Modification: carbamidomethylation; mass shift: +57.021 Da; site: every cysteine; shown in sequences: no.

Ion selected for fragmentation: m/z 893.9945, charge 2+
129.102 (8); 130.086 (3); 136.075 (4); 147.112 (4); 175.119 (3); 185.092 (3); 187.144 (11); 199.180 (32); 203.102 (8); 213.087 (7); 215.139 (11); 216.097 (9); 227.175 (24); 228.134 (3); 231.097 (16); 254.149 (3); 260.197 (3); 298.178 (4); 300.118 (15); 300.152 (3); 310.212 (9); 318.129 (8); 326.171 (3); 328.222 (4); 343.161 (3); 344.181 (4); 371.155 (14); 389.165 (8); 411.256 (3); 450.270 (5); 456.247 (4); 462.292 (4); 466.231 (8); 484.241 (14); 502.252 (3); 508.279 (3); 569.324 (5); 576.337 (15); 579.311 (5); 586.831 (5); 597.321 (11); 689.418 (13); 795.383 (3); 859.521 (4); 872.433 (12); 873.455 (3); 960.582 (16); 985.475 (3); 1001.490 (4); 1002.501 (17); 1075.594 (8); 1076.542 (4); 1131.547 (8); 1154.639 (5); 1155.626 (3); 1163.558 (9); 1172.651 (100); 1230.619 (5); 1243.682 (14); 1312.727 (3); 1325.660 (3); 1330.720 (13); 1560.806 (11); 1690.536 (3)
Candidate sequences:
#1 LITESAPDTGLLNTTIK: secure, 99%
Theoretical neutral mass: 1785.9724 Da
Mass error: +1.1 ppm
Share of listed intensity explained: 78%
Source protein: Isochorismatase-like domain-containing protein (MEDL_25977, A0A8S3RR43)
Protein positions: 141-157
Measured neutral mass: 1785.974 Da
Fragment matches: [(1172.651, "y11"), (199.180, "a2"), (227.175, "b2"), (231.097, "TE internal"), (960.582, "y9"), (576.337, "y5"), (300.118, "TES-H2O internal"), (371.155, "SAPD internal"), (484.241, "PDTGL internal"), (1243.682, "y12"), (689.418, "y6"), (1330.720, "y13"), (1560.806, "y15"), (187.144, "IT-CO internal"), (215.139, "IT internal"), (597.321, "b6-H2O"), (216.097, "NT internal"), (310.212, "b3-H2O"), (203.102, "TT internal"), (389.165, "TESA internal"), (318.129, "TES internal"), (129.102, "y1-H2O"), (1075.594, "y10"), (213.087, "PD internal"), (586.831, "y11(2+)"), (1154.639, "y11-H2O"), (147.112, "y1"), (859.521, "y8"), (462.292, "y4"), (328.222, "b3"), (344.181, "ITE internal"), (1155.626, "y11-NH3"), (326.171, "ITE-H2O internal"), (1312.727, "y13-H2O"), (228.134, "LN internal"), (185.092, "PD-CO internal"), (985.475, "b10"), (260.197, "y2"), (130.086, "y1-NH3")]

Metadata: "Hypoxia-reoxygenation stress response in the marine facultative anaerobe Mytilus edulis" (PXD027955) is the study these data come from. Derived from Mytilus edulis. Conditions of this sample: material: digestive gland mitochondria; extract: phosphoprotein enrichment; treatment: hypoxia-reoxygenation (10 min anoxia, 15 min reoxygenation). Protein digestion was performed with trypsin. Data were collected on Q Exactive.